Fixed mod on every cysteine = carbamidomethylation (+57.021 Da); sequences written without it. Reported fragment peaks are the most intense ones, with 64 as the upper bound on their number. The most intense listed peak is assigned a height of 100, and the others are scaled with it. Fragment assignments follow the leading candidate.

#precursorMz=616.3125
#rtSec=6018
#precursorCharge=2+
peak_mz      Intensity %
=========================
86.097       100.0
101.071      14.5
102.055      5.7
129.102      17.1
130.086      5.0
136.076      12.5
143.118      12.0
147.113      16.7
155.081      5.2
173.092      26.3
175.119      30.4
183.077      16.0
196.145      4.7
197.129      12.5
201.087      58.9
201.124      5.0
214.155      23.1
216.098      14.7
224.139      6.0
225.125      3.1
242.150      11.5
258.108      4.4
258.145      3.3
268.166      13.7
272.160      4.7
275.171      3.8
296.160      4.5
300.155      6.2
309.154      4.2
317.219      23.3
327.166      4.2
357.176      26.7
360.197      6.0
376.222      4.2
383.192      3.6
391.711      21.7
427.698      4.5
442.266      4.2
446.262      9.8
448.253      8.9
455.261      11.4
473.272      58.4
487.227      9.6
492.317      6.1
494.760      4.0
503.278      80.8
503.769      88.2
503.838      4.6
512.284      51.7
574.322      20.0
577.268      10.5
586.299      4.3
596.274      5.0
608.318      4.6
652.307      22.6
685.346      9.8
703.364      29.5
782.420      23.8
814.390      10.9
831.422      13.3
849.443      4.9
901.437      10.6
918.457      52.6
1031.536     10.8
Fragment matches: [(147.113, "y1"), (275.171, "y2"), (376.222, "y3"), (473.272, "y4"), (574.322, "y5"), (703.364, "y6"), (831.422, "y7"), (918.457, "y8"), (1031.536, "y9"), (201.087, "b2"), (129.102, "y1-H2O"), (130.086, "y1-NH3"), (258.145, "y2-NH3"), (455.261, "y4-H2O"), (685.346, "y6-H2O"), (814.390, "y7-NH3"), (901.437, "y8-NH3"), (183.077, "b2-H2O"), (296.160, "b3-H2O"), (383.192, "b4-H2O"), (102.055, "a1"), (173.092, "a2"), (201.124, "int(IS)"), (216.098, "int(SQ)"), (258.108, "int(QE)"), (272.160, "int(AIS)"), (300.155, "int(TPT)"), (309.154, "int(PTQ-H2O)"), (327.166, "int(PTQ)"), (86.097, "imm(L/I)"), (101.071, "imm(Q)")]
Proposed peptides:
1) EAISQETPTQK (99%)
Elemental formula: C51H86N14O21 | Calculated monoisotopic mass: 1230.6092 Da | Intensity explained: 50% | Bond coverage: 9 of 10 | Precursor neutral mass: 1230.610 Da

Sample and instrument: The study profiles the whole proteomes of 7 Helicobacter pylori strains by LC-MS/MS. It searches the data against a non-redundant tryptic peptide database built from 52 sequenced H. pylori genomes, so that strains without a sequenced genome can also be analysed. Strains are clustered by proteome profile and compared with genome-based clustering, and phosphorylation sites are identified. Sample conditions: organism: Helicobacter pylori. For digestion, trypsin was used.